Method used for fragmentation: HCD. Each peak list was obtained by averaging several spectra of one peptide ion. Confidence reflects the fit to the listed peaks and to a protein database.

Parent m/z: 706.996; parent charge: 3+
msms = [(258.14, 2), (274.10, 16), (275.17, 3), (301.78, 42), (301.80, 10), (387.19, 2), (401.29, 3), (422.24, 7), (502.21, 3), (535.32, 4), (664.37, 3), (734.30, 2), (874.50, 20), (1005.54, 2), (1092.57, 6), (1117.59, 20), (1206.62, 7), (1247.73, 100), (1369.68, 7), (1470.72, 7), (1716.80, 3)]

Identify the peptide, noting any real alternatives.
SGEIDM[Oxidation]TYNSMPIELFQK
Probability: 0.99

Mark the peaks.
275.17 y2 +QK
422.24 y3 +F
535.32 y4 +L
664.37 y5 +E
874.50 y7 +PI
1005.54 y8 +M
1092.57 y9 +S
1206.62 y10 +N
1369.68 y11 +Y
1470.72 y12 +T
274.10 b3 +SGE
387.19 b4 +I
502.21 b5 +D
258.14 y2-NH3

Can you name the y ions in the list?
y2, y3, y4, y5, y7, y8, y9, y10, y11 and y12.